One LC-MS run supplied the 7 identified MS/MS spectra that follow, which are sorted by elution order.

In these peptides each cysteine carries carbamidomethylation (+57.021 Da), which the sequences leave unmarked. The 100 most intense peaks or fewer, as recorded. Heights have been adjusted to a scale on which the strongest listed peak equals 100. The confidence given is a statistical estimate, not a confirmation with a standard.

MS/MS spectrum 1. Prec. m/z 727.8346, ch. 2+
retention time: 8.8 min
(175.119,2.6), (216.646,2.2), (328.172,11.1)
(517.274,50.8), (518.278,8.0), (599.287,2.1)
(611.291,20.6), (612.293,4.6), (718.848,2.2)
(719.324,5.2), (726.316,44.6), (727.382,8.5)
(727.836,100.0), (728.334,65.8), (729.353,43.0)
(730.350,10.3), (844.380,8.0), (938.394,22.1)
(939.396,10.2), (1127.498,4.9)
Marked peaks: 175.12 -> y1, 517.27 -> y5, 844.38 -> y8, 1127.50 -> y11, 328.17 -> b3, 611.29 -> b6, 938.39 -> b9, 719.32 -> prec-NH3++, 727.84 -> prec++, 518.28 -> y5 isotope, 612.29 -> b6 isotope, 728.33 -> prec++ isotope, 939.40 -> b9 isotope
Interpretation: GNRPADDPDGPSTR - 90%
PTMs: none
Backbone bonds with an ion: 4 of 13
Protein: SnoaL-like domain-containing protein (FRAAL4465, Q0RHC2)
Residues whose order the peaks leave open: G1-R3, P4-D6, D7-D9, G10-T13

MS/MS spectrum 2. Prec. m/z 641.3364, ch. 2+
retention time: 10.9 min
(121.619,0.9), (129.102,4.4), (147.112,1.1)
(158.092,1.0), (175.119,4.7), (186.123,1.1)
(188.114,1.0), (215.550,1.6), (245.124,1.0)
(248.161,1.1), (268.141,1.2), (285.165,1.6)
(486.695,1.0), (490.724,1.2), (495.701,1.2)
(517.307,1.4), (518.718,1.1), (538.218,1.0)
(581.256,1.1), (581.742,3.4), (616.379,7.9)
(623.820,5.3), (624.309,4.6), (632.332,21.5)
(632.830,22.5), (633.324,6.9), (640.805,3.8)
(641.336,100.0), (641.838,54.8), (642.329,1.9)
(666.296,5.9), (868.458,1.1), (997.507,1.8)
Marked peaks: 175.12 -> y1, 517.31 -> y5, 616.38 -> y6, 868.46 -> y8, 997.51 -> y9, 285.17 -> b2, 666.30 -> b5, 158.09 -> y1-NH3, 245.12 -> y2-NH3, 268.14 -> b2-NH3, 632.33 -> prec-H2O++, 632.83 -> prec-NH3++, 641.34 -> prec++, 641.84 -> prec++ isotope
Interpretation: QREHDVLAASR - 99%
PTMs: none
Backbone bonds with an ion: 5 of 10
Protein: EF-hand domain-containing protein (FRAAL2455, Q0RMZ2)
Residues whose order the peaks leave open: Q1-R2, H4-D5, L7-S10

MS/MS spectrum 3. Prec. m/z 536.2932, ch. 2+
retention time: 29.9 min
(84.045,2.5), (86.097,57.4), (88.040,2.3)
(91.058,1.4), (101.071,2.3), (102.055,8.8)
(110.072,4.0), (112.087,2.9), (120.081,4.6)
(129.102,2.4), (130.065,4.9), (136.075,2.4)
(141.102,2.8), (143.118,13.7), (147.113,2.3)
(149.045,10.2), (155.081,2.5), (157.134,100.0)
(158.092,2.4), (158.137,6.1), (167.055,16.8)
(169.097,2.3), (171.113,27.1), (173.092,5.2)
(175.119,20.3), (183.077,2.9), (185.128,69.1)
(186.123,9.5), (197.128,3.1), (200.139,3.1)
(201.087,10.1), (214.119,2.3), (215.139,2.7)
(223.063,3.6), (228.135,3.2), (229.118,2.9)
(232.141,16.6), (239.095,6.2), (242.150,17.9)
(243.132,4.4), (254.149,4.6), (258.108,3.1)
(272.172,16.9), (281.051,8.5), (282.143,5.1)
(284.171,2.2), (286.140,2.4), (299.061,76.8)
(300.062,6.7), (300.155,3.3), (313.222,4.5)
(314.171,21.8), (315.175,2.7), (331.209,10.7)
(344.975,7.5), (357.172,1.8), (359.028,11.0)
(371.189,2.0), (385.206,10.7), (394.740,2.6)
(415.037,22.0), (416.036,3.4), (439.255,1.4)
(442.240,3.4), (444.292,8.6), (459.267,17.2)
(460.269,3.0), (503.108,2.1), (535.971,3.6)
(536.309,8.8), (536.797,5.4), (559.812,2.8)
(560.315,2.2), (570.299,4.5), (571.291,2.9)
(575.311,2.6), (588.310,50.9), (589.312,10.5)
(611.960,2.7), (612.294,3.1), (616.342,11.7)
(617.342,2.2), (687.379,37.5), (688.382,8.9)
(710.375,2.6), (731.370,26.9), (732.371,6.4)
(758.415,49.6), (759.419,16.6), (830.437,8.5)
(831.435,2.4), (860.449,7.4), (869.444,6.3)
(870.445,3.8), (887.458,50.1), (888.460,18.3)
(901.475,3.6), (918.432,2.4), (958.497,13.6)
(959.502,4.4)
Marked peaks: 175.12 -> y1, 232.14 -> y2, 331.21 -> y3, 459.27 -> y4, 588.31 -> y5, 687.38 -> y6, 758.42 -> y7, 887.46 -> y8, 185.13 -> b2, 314.17 -> b3, 385.21 -> b4, 158.09 -> y1-NH3, 442.24 -> y4-NH3, 570.30 -> y5-H2O, 869.44 -> y8-H2O, 157.13 -> a2, 143.12 -> internal-AV-CO, 171.11 -> internal-AV, 173.09 -> internal-EA-CO, 183.08 -> internal-EA-H2O, 200.14 -> internal-QV-CO, 201.09 -> internal-EA, 215.14 -> internal-LE-CO, 228.14 -> internal-QV, 229.12 -> internal-VE, 243.13 -> internal-LE, 258.11 -> internal-EQ, 282.14 -> internal-EAV-H2O, 300.16 -> internal-EAV, 84.05 -> imm E-H2O, 86.10 -> imm L/I, 101.07 -> imm Q, 102.06 -> imm E, 112.09 -> imm R-NH3, 158.14 -> a2 isotope, 315.18 -> b3 isotope, 460.27 -> y4 isotope, 589.31 -> y5 isotope, 688.38 -> y6 isotope, 759.42 -> y7 isotope, 870.45 -> y8-H2O isotope, 888.46 -> y8 isotope
Interpretation: ALEAVEQVGR - 99%
PTMs: none
Backbone bonds with an ion: 8 of 9
Protein: ABC transporter ATP-binding subunit (FRAAL6277, Q0RCC6)
Residues whose order the peaks leave open: A1-L2

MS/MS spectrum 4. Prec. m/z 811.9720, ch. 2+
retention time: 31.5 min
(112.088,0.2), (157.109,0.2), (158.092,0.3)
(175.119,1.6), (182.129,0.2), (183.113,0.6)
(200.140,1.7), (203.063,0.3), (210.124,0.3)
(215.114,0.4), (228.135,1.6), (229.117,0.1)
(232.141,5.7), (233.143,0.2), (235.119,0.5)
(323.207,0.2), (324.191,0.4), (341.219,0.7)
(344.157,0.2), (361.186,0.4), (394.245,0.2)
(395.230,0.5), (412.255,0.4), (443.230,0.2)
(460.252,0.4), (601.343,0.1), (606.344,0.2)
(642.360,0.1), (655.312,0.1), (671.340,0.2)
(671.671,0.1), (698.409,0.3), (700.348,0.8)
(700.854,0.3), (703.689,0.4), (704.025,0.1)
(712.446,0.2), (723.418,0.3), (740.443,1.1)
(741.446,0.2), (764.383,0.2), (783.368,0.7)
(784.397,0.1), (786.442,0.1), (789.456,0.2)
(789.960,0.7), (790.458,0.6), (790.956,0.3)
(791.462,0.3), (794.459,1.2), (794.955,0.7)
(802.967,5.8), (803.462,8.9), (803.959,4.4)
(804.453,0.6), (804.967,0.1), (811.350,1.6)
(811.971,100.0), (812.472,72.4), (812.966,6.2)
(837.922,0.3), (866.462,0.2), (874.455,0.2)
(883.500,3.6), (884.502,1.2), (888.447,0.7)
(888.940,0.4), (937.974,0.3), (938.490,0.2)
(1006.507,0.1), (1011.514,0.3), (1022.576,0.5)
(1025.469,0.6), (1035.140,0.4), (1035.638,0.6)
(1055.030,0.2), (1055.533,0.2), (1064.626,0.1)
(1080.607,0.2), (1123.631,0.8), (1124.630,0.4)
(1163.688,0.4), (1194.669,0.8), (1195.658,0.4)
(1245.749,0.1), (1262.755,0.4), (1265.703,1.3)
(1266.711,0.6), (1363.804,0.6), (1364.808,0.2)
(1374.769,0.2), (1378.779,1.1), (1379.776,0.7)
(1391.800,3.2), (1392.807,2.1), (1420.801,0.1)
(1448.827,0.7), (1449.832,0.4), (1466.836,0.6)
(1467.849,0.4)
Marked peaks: 175.12 -> y1, 232.14 -> y2, 361.19 -> y3, 460.25 -> y4, 786.44 -> y8, 883.50 -> y9, 606.34 -> y12++, 698.41 -> y14++, 228.14 -> b2, 341.22 -> b3, 412.26 -> b4, 740.44 -> b7, 1064.63 -> b11, 1163.69 -> b12, 1262.76 -> b13, 1391.80 -> b14, 1448.83 -> b15, 157.11 -> y1-H2O, 158.09 -> y1-NH3, 215.11 -> y2-NH3, 344.16 -> y3-NH3, 443.23 -> y4-NH3, 1022.58 -> y10-NH3, 1123.63 -> y11-NH3, 1194.67 -> y12-NH3, 1265.70 -> y13-NH3, 1378.78 -> y14-NH3, 210.12 -> b2-H2O, 323.21 -> b3-H2O, 324.19 -> b3-NH3, 394.25 -> b4-H2O, 395.23 -> b4-NH3, 723.42 -> b7-NH3, 1374.77 -> b14-NH3, 200.14 -> a2, 712.45 -> a7, 1363.80 -> a14, 802.97 -> prec-H2O++, 803.46 -> prec-NH3++, 811.97 -> prec++, 229.12 -> internal-VE, 112.09 -> imm R-NH3, 233.14 -> y2 isotope, 741.45 -> b7 isotope, 803.96 -> prec-NH3++ isotope, 812.47 -> prec++ isotope, 812.97 -> prec++ 2nd isotope, 884.50 -> y9 isotope, 1124.63 -> y11-NH3 isotope, 1266.71 -> y13-NH3 isotope, 1364.81 -> a14 isotope, 1379.78 -> y14-NH3 isotope, 1392.81 -> b14 isotope, 1449.83 -> b15 isotope
Interpretation: QVIAATRPGGIVVEGR - 99%
PTMs: none
Backbone bonds with an ion: 10 of 15
Protein: Cytidylate kinase (cmk, Q0RNI6)
Residues whose order the peaks leave open: Q1-V2, A5-R7, G9-I11

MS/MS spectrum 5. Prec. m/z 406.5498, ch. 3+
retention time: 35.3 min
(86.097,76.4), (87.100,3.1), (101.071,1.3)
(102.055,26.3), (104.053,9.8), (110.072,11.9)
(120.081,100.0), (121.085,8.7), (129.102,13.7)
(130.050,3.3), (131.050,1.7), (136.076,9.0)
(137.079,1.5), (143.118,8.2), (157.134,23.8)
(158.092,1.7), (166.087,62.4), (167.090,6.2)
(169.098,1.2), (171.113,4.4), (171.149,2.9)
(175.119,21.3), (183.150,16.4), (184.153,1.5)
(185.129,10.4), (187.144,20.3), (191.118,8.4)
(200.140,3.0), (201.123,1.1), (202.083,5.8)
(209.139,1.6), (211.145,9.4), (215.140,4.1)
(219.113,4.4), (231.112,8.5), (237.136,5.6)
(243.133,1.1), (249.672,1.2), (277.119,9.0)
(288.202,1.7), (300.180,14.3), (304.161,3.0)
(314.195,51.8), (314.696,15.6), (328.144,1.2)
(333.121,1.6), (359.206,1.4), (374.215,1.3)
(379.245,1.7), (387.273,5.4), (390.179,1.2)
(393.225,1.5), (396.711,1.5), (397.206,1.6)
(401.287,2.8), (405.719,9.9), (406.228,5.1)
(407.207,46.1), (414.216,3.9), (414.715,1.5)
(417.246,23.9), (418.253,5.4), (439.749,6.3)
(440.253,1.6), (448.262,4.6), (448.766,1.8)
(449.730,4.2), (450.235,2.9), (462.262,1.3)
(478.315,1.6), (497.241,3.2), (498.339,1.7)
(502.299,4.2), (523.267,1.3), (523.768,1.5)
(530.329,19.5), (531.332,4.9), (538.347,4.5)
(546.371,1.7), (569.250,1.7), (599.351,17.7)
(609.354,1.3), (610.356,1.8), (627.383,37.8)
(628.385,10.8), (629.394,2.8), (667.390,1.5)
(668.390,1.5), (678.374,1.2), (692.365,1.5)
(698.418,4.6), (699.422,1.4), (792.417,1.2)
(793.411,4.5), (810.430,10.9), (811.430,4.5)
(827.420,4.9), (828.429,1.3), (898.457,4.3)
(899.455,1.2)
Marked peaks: 166.09 -> y1, 379.25 -> b3, 478.32 -> b4, 609.35 -> b5, 810.43 -> b7, 462.26 -> b8++, 277.12 -> y2-H2O, 678.37 -> b6-H2O, 792.42 -> b7-H2O, 793.41 -> b7-NH3, 396.71 -> b7-H2O++, 397.21 -> b7-NH3++, 333.12 -> internal-MSN, 86.10 -> imm L/I, 102.06 -> imm E, 104.05 -> imm M, 110.07 -> imm H, 120.08 -> imm F, 87.10 -> imm L/I isotope, 121.09 -> imm F isotope, 167.09 -> y1 isotope, 811.43 -> b7 isotope
Interpretation: IKHVMSNIEF - 99%
PTMs: none
Backbone bonds with an ion: 6 of 9
Protein: Aldehyde dehydrogenase (FRAAL6022, Q0RD28)
Residues whose order the peaks leave open: I1-H3, S6-N7

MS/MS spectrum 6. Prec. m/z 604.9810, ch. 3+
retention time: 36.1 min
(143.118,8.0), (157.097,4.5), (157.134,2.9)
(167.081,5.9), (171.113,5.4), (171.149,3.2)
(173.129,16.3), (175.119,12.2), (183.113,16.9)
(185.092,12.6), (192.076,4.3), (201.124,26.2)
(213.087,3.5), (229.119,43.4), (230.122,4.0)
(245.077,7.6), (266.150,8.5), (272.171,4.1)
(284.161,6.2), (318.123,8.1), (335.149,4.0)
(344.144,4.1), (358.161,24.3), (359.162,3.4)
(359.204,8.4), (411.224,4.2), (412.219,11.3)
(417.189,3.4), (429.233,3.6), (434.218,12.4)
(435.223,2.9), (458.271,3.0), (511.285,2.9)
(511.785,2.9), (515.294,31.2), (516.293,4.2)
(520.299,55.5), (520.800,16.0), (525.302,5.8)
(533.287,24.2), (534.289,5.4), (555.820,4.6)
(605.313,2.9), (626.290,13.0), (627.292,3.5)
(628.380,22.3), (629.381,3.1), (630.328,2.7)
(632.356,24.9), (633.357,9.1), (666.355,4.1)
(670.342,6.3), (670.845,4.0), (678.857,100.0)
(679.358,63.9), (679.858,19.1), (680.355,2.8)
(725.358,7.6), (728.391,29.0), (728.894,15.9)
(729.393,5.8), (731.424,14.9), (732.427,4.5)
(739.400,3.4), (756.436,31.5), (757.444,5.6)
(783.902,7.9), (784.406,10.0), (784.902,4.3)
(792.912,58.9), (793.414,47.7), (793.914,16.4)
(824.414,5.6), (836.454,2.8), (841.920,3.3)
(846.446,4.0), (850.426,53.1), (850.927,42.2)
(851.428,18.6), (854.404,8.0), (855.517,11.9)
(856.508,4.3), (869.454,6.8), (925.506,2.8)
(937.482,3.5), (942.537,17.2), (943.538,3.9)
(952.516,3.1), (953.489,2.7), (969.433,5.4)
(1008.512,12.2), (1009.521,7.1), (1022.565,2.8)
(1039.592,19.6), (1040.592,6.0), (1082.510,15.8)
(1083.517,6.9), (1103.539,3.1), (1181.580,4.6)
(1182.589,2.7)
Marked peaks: 175.12 -> y1, 335.15 -> y2, 434.22 -> y3, 533.29 -> y4, 632.36 -> y5, 731.42 -> y6, 846.45 -> y7, 630.33 -> y10++, 678.86 -> y11++, 728.39 -> y12++, 792.91 -> y13++, 850.43 -> y14++, 229.12 -> b2, 358.16 -> b3, 1082.51 -> b9, 1181.58 -> b10, 318.12 -> y2-NH3, 417.19 -> y3-NH3, 670.34 -> y11-NH3++, 783.90 -> y13-H2O++, 784.41 -> y13-NH3++, 841.92 -> y14-NH3++, 201.12 -> a2, 245.08 -> internal-DE, 344.14 -> internal-DEV, 626.29 -> internal-PREQD, 725.36 -> internal-PREQDV, 230.12 -> b2 isotope, 359.16 -> b3 isotope, 435.22 -> y3 isotope, 534.29 -> y4 isotope, 627.29 -> internal-PREQD isotope, 633.36 -> y5 isotope, 670.85 -> y11-NH3++ isotope, 679.36 -> y11++ isotope, 679.86 -> y11++ 2nd isotope, 680.36 -> y11++ 3rd isotope, 728.89 -> y12++ isotope, 729.39 -> y12++ 2nd isotope, 732.43 -> y6 isotope, 784.90 -> y13-NH3++ isotope, 793.41 -> y13++ isotope, 793.91 -> y13++ 2nd isotope, 850.93 -> y14++ isotope, 851.43 -> y14++ 2nd isotope, 1083.52 -> b9 isotope, 1182.59 -> b10 isotope
Interpretation: LDEVPREQDVVVVCR - 99%
PTMs: only the fixed ones
Backbone bonds with an ion: 12 of 14
Protein: Metallo-beta-lactamase rhodanese-like domain protein (FRAAL6737, Q0RB28)
Residues whose order the peaks leave open: R6-Q8
Probably mixed in: VAPSVQLGVSPR (2+, m/z 605.35): 171.11 -> b2, 272.17 -> y2, 359.20 -> y3, 458.27 -> y4, 515.29 -> y5, 628.38 -> y6, 756.44 -> y7, 942.54 -> y9, 1039.59 -> y10

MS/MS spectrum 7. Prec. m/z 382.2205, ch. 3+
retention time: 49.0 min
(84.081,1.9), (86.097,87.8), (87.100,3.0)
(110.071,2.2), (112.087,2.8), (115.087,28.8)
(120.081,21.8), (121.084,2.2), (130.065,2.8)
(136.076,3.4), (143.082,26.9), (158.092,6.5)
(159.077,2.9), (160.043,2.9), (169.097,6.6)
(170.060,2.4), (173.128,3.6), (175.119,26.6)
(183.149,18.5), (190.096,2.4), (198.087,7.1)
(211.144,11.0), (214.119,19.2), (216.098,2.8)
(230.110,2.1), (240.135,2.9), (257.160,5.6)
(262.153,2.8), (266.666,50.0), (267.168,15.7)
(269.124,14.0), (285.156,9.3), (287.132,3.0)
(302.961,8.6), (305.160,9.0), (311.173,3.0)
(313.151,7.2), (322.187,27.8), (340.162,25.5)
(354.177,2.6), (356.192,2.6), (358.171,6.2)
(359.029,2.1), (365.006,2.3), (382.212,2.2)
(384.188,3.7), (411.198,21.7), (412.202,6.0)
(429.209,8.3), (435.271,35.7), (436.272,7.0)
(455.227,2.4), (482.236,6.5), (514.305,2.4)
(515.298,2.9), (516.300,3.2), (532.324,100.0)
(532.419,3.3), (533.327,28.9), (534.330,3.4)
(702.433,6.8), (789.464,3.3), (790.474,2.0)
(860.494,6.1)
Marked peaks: 175.12 -> y1, 322.19 -> y2, 435.27 -> y3, 532.32 -> y4, 266.67 -> y4++, 702.43 -> y6, 789.46 -> y7, 860.49 -> y8, 143.08 -> b2, 214.12 -> b3, 285.16 -> b4, 356.19 -> b5, 158.09 -> y1-NH3, 305.16 -> y2-NH3, 515.30 -> y4-NH3, 482.24 -> b7-H2O, 115.09 -> a2, 257.16 -> a4, 159.08 -> internal-AS, 183.15 -> internal-LP-CO, 198.09 -> internal-ASG-H2O, 211.14 -> internal-LP, 216.10 -> internal-ASG, 287.13 -> internal-AASG, 86.10 -> imm L/I, 112.09 -> imm R-NH3, 120.08 -> imm F, 87.10 -> imm L/I isotope, 121.08 -> imm F isotope, 267.17 -> y4++ isotope, 436.27 -> y3 isotope, 533.33 -> y4 isotope, 534.33 -> y4 2nd isotope, 790.47 -> y7 isotope
Interpretation: AAAAASGLPLFR - 99%
PTMs: none
Backbone bonds with an ion: 9 of 11
Protein: Enolase (eno, Q0RCG8)
Residues whose order the peaks leave open: G7-L8

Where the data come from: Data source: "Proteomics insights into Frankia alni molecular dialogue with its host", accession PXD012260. Organism: Frankia alni ACN14a. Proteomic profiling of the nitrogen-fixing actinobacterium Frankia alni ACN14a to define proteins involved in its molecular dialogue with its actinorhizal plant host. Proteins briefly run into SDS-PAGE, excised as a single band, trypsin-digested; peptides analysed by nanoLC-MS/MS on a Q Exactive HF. Experimental condition: strain: ACN14a. For digestion, trypsin was used.